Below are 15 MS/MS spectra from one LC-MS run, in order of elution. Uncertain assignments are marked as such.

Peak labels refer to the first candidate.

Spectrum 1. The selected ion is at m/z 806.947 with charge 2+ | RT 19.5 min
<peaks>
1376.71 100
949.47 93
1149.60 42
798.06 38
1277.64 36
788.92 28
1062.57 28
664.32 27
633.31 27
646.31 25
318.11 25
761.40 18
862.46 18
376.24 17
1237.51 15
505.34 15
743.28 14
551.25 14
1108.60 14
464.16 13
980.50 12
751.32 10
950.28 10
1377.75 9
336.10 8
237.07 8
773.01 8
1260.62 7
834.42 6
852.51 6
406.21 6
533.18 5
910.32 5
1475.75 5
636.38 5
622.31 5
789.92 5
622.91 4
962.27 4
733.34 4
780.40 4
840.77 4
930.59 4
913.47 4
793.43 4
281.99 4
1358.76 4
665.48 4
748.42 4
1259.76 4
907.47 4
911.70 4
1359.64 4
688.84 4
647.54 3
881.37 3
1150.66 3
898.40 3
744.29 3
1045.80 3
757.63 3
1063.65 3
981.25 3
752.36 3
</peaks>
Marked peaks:
1376.71,y10
949.47,y6
1149.60,y8
798.06,precursor-H2O++
1277.64,y9
1062.57,y7
664.32,b6
633.31,y3
646.31,b6-H2O
318.11,b3-H2O
761.40,y4
862.46,y5
376.24,y1
1237.51,b11
505.34,y2
551.25,b5
1108.60,b10
464.16,b4
980.50,b9
751.32,b7
950.28,y6 isotope
1377.75,y10 isotope
336.10,b3
237.07,b2
1260.62,y9-NH3
834.42,b8-H2O
852.51,b8
533.18,b5-H2O
1475.75,y11
636.38,a6
733.34,b7-H2O
1358.76,y10-H2O
665.48,b6 isotope
1259.76,y9-H2O
688.84,y10++
1150.66,y8 isotope
1063.65,y7 isotope
752.36,b7 isotope
Top hit: HVVQSISTQQEK(+229.16) 0.99
Formula: C66[13C]4H118N19[15N]O23 | Bonds covered: 11 of 11

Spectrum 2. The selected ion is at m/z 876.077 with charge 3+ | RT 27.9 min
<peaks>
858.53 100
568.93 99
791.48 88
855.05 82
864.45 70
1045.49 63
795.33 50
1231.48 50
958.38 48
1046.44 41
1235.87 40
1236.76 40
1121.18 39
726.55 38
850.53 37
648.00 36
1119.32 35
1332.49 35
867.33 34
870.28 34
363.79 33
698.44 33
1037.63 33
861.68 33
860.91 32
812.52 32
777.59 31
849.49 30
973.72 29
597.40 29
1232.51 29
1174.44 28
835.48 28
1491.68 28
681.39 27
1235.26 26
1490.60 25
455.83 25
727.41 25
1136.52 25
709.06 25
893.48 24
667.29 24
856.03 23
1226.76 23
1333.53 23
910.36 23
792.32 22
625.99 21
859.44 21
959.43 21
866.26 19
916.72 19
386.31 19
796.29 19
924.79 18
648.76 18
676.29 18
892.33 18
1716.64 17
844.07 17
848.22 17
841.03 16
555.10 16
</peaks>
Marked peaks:
568.93,b9++
791.48,b14++
1045.49,y8
795.33,y6
1231.48,y10
958.38,y7
1046.44,y8 isotope
1121.18,y21++
726.55,b13++ or b5
648.00,b11++
1119.32,b19++
1332.49,y11
870.28,precursor-H2O+++
363.79,b5++
698.44,b12++
1037.63,b18++
973.72,b17++
597.40,b4 or b10++
1232.51,y10 isotope
1174.44,y9
1491.68,y13 isotope
681.39,y5
1490.60,y13
455.83,b7++
1136.52,b9
893.48,y16-H2O++ or b7-NH3
667.29,y11++
1226.76,b21++
1333.53,y11 isotope
910.36,b7
959.43,y7 isotope
916.72,b16++
386.31,b1
796.29,y6 isotope
1716.64,y15
Top hit: (+229.16)-RPGGEPSPEGTTGQ(+0.98)SYNQYSQR 0.85
Formula: C107[13C]4H169N32[15N]O41 | Bonds covered: 14 of 21

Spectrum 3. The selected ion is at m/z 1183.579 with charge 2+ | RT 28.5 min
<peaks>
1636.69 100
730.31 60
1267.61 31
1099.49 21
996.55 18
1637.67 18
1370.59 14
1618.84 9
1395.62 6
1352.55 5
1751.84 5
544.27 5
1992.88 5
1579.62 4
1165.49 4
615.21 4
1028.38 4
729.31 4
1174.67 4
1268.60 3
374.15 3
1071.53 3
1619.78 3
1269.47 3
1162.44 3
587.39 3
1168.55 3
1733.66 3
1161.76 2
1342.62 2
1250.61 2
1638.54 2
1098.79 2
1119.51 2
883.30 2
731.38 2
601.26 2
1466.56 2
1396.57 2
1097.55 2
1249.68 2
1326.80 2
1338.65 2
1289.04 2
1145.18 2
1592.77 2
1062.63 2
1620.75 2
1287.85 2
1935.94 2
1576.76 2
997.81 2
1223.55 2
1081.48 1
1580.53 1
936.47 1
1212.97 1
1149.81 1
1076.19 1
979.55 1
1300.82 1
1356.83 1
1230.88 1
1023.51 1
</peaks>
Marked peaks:
1636.69,y18
730.31,b6
1267.61,y13
1099.49,b11
996.55,y10
1370.59,b14
1618.84,y18-H2O
1395.62,y15
1352.55,b14-H2O
1751.84,y19
1992.88,y22
1579.62,y17
615.21,b5
1028.38,b10
729.31,y7
1174.67,precursor-H2O++
1268.60,y13 isotope
374.15,b2
1071.53,a11
587.39,a5
1733.66,y19-H2O
1342.62,a14
1250.61,y13-NH3
731.38,b6 isotope
601.26,y6
1396.57,y15 isotope
1097.55,y11
1249.68,y13-H2O
1935.94,b20
1081.48,b11-H2O
1580.53,y17 isotope
Top hit: (+229.16)-GSP(+15.99)GADGP(+15.99)AGAP(+15.99)GTP(+15.99)GPQGIAGQR 0.65

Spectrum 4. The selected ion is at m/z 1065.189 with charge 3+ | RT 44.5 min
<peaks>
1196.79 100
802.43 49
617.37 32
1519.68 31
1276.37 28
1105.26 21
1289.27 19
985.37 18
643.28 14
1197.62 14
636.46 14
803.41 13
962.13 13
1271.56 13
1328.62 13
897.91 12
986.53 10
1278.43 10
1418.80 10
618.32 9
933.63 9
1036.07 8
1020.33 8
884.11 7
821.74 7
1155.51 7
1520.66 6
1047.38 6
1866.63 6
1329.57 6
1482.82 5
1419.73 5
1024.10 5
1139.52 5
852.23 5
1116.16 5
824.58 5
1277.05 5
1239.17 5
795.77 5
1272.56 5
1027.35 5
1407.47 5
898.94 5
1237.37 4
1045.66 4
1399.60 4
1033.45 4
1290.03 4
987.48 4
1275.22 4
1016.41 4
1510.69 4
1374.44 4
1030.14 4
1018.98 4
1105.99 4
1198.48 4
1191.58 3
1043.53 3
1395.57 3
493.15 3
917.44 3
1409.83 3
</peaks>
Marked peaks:
1196.79,b24++
802.43,y6
617.37,y4
1519.68,b14
1276.37,y25++
1105.26,y22++
1289.27,b26++
985.37,b8
643.28,b5
636.46,y11++
803.41,y6 isotope
962.13,b19++
1271.56,y11
1328.62,y12
897.91,b17++
986.53,b8 isotope
1418.80,y28++
618.32,y4 isotope
933.63,b18++
1155.51,b10
1520.66,b14 isotope
1329.57,y12 isotope
1139.52,b23++
824.58,b16++
795.77,b15++
1272.56,y11 isotope
1399.60,y13
1018.98,b20++
493.15,b8++
917.44,y7
Top hit: (+229.16)-GAP(+15.99)GDRGEP(+15.99)GPP(+15.99)GPAGFAGP(+15.99)P(+15.99)GADGQP(+15.99)GAK(+229.16) 0.60

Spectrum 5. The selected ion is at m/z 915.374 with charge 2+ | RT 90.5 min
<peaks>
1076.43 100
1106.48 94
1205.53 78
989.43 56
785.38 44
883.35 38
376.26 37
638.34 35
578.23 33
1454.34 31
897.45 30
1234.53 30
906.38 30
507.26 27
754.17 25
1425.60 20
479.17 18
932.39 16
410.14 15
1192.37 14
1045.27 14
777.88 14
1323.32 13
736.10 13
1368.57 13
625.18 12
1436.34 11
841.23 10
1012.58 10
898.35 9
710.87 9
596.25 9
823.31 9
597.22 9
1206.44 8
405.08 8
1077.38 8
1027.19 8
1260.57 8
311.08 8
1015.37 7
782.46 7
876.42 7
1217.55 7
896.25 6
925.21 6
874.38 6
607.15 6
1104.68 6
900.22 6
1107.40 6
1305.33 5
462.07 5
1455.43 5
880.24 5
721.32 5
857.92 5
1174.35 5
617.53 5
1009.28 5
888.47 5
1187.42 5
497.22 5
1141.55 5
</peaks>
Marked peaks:
1076.43,y7
1205.53,y8
989.43,y6
785.38,y4
376.26,y1
638.34,y3
1454.34,b12
906.38,precursor-H2O++
507.26,y2
754.17,b6
1425.60,y10
932.39,y5
1192.37,b10
1045.27,b9
777.88,y11++
1323.32,b11
736.10,b6-H2O
1368.57,y9
625.18,b5
1436.34,b12-H2O
841.23,b7
1206.44,y8 isotope
405.08,b3
1077.38,y7 isotope
607.15,b5-H2O
1305.33,b11-H2O
462.07,b4
1455.43,b12 isotope
880.24,b8-H2O
1174.35,b10-H2O
1187.42,y8-H2O
Top hit: C(+57.02)DEGYESGFM(+15.99)MMK(+229.16) 0.99
Formula: C73[13C]4H117N16[15N]O26S4 | Bonds covered: 11 of 12

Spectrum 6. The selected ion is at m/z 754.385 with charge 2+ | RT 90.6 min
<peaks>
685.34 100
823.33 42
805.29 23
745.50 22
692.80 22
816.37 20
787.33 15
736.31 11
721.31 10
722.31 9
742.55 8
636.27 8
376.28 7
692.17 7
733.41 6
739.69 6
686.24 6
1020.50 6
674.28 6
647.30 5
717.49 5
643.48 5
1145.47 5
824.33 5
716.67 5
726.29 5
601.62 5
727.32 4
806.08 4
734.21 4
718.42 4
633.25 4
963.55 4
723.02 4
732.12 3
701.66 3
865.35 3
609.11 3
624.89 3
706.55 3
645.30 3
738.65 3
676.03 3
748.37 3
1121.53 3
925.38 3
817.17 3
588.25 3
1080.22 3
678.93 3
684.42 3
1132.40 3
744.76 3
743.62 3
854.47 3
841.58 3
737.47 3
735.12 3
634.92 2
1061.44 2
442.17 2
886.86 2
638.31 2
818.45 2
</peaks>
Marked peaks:
685.34,y4
823.33,b8
805.29,b8-H2O
745.50,precursor-H2O++
816.37,y5
376.28,y1
686.24,y4 isotope
1020.50,y7
674.28,b7-H2O
824.33,b8 isotope
963.55,y6
1121.53,y8
588.25,y3
1132.40,b11
Top hit: TLGDTGFMPPDK(+229.16) 0.99
Formula: C64[13C]4H107N14[15N]O21S | Bonds covered: 7 of 11

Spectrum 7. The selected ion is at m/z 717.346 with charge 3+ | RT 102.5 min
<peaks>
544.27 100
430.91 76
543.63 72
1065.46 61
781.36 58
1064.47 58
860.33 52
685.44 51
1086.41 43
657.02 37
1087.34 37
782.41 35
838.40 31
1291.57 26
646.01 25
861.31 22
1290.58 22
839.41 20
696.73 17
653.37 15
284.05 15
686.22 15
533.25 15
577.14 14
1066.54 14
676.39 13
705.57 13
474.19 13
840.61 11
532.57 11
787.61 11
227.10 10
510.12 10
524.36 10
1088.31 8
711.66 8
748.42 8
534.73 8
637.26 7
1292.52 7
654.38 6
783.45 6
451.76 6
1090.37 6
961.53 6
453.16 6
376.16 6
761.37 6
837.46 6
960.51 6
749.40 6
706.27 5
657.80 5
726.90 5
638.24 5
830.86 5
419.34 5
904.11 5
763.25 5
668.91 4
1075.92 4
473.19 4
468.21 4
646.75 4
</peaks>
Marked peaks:
430.91,y8++
543.63,y10++
781.36,b4
1064.47,b7
860.33,y8
685.44,y13++
1086.41,y10
657.02,y12++
1087.34,y10 isotope
782.41,b4 isotope
838.40,b5
646.01,b9++
861.31,y8 isotope
1290.58,b9
839.41,b5 isotope
653.37,b3
577.14,y5
676.39,y13-H2O++
787.61,b12++
711.66,precursor-H2O+++
534.73,y10-H2O++
654.38,b3 isotope
706.27,y6
763.25,y7
468.21,b6++
Top hit: (+229.16)-FYLQGPEPEPGQ(+0.98)GTEDR 0.98
Formula: C92[13C]4H141N22[15N]O33 | Bonds covered: 9 of 16

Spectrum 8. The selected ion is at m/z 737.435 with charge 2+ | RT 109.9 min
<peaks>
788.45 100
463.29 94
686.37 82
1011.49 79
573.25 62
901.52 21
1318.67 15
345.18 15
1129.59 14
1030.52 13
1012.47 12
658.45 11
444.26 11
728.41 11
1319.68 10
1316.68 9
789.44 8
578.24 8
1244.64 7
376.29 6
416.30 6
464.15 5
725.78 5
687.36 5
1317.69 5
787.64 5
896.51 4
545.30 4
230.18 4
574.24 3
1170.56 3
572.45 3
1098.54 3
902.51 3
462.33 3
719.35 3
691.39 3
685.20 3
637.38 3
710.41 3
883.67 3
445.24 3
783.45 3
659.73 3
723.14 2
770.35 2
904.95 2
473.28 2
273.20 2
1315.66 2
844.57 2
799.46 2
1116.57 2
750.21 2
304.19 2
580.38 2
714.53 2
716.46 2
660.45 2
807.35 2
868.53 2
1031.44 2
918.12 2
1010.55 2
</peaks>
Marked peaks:
788.45,y5
463.29,y2
686.37,b4
1011.49,b7
573.25,b3
901.52,y6
345.18,b1
1129.59,y8
1030.52,y7
1012.47,b7 isotope
658.45,a4
444.26,b2
728.41,precursor-H2O++
789.44,y5 isotope
578.24,y3
376.29,y1
416.30,a2
464.15,y2 isotope
687.36,b4 isotope
896.51,b6
545.30,a3
574.24,b3 isotope
1098.54,b8
902.51,y6 isotope
691.39,y4
783.45,b5
770.35,y5-H2O
1031.44,y7 isotope
Top hit: (+229.16)-DVEIPLDSK(+229.16) 0.99
Formula: C60[13C]8H114N12[15N]2O21 | Bonds covered: 8 of 8

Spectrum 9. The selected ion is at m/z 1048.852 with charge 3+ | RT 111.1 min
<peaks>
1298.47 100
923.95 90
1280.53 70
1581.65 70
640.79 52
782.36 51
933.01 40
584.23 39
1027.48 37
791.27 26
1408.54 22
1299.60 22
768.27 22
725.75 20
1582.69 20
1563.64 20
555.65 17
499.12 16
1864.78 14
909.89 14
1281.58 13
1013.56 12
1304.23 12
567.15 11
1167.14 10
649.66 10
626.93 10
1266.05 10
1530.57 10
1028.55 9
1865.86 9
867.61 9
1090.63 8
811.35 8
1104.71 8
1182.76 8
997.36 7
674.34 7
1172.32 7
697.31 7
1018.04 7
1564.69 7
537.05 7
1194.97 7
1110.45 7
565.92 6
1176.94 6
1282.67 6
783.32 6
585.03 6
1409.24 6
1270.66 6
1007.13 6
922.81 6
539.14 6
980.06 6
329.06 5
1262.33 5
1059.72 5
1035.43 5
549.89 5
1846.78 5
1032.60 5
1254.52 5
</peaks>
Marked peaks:
1298.47,y13
923.95,b17++
1280.53,b11
1581.65,y16
640.79,b11++
782.36,b14++
933.01,y19++
584.23,b10++
1027.48,y10
791.27,y16++
1408.54,b27++
1299.60,y13 isotope
725.75,b13++ or y15-H2O++
1582.69,y16 isotope
1563.64,b14 or y16-H2O
555.65,b9++
499.12,b8++
1864.78,y19
1281.58,b11 isotope
649.66,y13++
1266.05,b24++
1028.55,y10 isotope
1865.86,y19 isotope
811.35,b6
997.36,b8
674.34,b5
1018.04,y21++
539.14,y5-H2O
329.06,y3
1059.72,b20++
Top hit: (+229.16)-GNSGEHGEIGLP(+15.99)GLP(+15.99)GLP(+15.99)GTP(+15.99)GNEGLDGPR 0.75

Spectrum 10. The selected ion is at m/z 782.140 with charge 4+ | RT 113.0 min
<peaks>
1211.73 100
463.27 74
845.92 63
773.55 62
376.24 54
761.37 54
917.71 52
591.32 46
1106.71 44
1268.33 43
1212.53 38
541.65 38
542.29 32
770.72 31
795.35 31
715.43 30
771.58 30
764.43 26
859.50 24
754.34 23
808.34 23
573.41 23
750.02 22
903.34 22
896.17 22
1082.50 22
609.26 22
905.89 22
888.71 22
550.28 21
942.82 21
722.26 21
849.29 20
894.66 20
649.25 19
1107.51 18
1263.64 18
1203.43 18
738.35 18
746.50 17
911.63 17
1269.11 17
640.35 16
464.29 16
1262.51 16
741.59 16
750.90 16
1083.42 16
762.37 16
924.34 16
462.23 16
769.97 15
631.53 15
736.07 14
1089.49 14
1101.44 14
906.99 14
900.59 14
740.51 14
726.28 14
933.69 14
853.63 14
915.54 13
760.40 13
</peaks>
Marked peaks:
1211.73,b21++
463.27,y2
376.24,y1
591.32,y3
1106.71,b19++
1268.33,b22++
903.34,b8
464.29,y2 isotope
933.69,y22+++
Top hit: VVEVNQYANEC(+57.02)AEENHPDLPLIQSK(+229.16) 0.75

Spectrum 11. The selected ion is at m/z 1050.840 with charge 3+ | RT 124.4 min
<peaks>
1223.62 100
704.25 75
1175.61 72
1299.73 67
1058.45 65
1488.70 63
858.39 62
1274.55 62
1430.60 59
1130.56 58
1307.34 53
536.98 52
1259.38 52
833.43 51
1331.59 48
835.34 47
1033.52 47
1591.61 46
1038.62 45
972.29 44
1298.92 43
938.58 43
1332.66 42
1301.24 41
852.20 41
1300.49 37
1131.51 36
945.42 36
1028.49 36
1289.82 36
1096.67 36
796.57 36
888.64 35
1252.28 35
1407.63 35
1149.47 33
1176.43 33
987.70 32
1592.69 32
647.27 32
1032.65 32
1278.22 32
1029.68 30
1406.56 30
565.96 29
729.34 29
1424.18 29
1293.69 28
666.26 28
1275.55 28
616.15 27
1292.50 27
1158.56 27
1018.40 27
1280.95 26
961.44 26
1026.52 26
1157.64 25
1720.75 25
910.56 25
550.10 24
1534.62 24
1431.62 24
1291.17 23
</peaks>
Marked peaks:
1223.62,b21++
704.25,y6
1175.61,b8
1488.70,b26++
858.39,b5
1274.55,b9
1430.60,b11
1130.56,y10
1259.38,y11
1331.59,b10
835.34,y7
1591.61,y15
972.29,y8
938.58,y18++
1332.66,b10 isotope
1131.51,y10 isotope
945.42,b6
796.57,y15++
888.64,y25+++
1252.28,b22++
1176.43,b8 isotope
1592.69,y15 isotope
647.27,y5
1406.56,y12
565.96,y10++
729.34,b4
666.26,b10++
1275.55,b9 isotope
616.15,b3
1018.40,a7
1157.64,b8-H2O or b20++
550.10,y4
1534.62,y14
1431.62,b11 isotope
Top hit: (+229.16)-QEELESTEVGVQGGAFEGTHMGPFVER selected as M+1 0.80 or (+229.16)-QEELESTEVGVQ(+0.98)GGAFEGTHMGPFVER 0.05

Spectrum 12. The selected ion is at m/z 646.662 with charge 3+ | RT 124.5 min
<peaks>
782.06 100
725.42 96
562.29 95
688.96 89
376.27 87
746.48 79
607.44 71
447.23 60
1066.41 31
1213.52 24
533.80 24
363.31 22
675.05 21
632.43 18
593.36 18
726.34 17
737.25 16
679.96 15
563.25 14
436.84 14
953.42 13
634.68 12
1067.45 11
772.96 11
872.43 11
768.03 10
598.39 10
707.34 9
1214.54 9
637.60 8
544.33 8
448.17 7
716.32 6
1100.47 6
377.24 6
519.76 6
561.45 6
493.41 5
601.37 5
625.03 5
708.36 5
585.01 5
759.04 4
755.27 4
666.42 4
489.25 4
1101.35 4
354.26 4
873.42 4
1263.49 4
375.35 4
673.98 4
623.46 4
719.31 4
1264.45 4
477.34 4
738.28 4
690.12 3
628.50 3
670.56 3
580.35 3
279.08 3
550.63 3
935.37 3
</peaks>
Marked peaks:
782.06,b13++
725.42,y4
562.29,y3
688.96,b11++
376.27,y1
746.48,b12++
607.44,b10++
447.23,y2
1066.41,b9
1213.52,b10
533.80,b9++
363.31,y4++
726.34,y4 isotope
737.25,b6 or b12-H2O++
679.96,b11-H2O++
563.25,y3 isotope
436.84,y5++
953.42,b8
1067.45,b9 isotope
772.96,b13-H2O++
872.43,y5
598.39,b10-H2O++
707.34,y4-H2O
1214.54,b10 isotope
544.33,y3-H2O
448.17,y2 isotope
377.24,y1 isotope
493.41,y6++
601.37,y8++
873.42,y5 isotope
719.31,b6-H2O
935.37,b8-H2O
Top hit: EHVEEISELFYDAK(+229.16) 0.99
Formula: C85[13C]4H133N18[15N]O29 | Bonds covered: 7 of 13

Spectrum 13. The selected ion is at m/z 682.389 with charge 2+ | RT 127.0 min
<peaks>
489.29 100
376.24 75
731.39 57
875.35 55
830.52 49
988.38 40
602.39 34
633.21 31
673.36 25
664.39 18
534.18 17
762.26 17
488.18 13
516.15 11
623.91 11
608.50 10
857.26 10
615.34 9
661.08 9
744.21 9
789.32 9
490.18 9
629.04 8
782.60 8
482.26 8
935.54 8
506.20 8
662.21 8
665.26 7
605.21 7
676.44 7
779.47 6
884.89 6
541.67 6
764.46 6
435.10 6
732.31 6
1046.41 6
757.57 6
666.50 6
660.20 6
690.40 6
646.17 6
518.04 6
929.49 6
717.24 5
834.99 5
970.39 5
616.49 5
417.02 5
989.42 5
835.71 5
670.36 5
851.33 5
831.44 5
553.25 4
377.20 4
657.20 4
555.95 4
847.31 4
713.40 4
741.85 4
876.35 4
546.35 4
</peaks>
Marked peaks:
489.29,y2
376.24,y1
731.39,y4
875.35,b8
830.52,y5
988.38,b9
602.39,y3
633.21,b6
673.36,precursor-H2O++
534.18,b5
762.26,b7
516.15,b5-H2O
857.26,b8-H2O
744.21,b7-H2O
490.18,y2 isotope
506.20,a5
605.21,a6
435.10,b4
732.31,y4 isotope
929.49,y6
970.39,b9-H2O
417.02,b4-H2O
989.42,b9 isotope
831.44,y5 isotope
377.20,y1 isotope
847.31,a8
713.40,y4-H2O
876.35,b8 isotope
Top hit: FGDDVVEIIK(+229.16) 0.99
Formula: C60[13C]4H103N12[15N]O19 | Bonds covered: 6 of 9

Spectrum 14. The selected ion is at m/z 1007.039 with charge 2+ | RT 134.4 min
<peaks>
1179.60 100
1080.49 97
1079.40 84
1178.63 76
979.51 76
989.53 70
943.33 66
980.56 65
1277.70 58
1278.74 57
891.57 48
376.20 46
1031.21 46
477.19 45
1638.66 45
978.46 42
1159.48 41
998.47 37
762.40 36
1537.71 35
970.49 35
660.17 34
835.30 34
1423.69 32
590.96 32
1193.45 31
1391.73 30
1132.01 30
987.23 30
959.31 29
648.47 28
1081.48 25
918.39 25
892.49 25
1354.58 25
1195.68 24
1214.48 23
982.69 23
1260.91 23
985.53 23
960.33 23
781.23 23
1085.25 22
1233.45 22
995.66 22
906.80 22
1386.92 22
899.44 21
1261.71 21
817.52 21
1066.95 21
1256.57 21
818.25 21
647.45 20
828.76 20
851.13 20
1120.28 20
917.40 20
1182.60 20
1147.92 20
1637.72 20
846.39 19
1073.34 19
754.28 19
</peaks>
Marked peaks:
1079.40,y8
1178.63,y9
1277.70,y10
1278.74,y10 isotope
891.57,y6
376.20,y1
477.19,y2
978.46,y7
762.40,y5
835.30,b8
1423.69,b14
892.49,y6 isotope
1233.45,b12-H2O
647.45,y4
1637.72,b16
Top hit: STGFETLVVTSEDGITK(+229.16) 0.99
Formula: C85[13C]4H146N19[15N]O32 | Bonds covered: 10 of 16

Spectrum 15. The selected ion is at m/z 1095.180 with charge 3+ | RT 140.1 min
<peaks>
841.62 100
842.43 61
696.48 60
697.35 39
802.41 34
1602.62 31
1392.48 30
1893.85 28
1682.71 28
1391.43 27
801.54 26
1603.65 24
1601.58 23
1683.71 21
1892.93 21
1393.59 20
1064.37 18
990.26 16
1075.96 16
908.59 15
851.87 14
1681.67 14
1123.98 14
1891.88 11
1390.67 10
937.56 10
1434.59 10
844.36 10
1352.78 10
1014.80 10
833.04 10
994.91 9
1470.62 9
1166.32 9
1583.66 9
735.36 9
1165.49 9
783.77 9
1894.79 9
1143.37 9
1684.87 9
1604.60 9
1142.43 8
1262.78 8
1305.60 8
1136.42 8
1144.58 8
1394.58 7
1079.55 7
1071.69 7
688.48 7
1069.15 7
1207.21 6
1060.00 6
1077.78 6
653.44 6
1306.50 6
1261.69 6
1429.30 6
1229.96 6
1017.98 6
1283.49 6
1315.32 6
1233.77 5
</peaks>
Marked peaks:
696.48,y12++
1392.48,y12 isotope
1893.85,b14 isotope
1682.71,b12
1391.43,y12
801.54,y14++
1601.58,y14
1683.71,b12 isotope
1892.93,b14
990.26,y17++
908.59,y16++
1434.59,b23++
1583.66,b11
735.36,y6
1165.49,y10
1142.43,b8
1305.60,b9
1136.42,y19++
1079.55,b17-H2O++
1071.69,y18++
1060.00,b16++
653.44,b9++
1306.50,b9 isotope
Top hit: (+229.16)-LLNQEEGEYYN(+0.98)VPIPEGDEEGNM(+15.99)ELR 0.45 or (+229.16)-LLNQEEGEYYNVPIPEGDEEGNM(+15.99)ELR selected as M+1 0.20 or (+229.16)-LLN(+0.98)QEEGEYYNVPIPEGDEEGNM(+15.99)ELR 0.10 or (+229.16)-LLNQ(+0.98)EEGEYYNVPIPEGDEEGNM(+15.99)ELR 0.05

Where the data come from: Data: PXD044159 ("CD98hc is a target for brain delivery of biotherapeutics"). organism=Homo sapiens. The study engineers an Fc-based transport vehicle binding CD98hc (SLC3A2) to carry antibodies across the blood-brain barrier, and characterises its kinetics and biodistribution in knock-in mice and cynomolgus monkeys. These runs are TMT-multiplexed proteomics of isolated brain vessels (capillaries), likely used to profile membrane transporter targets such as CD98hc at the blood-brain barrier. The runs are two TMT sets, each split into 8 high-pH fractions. The digestion used trypsin. Which instrument and fragmentation? Orbitrap Fusion and CID. Fragment tolerance: 0.5 m/z.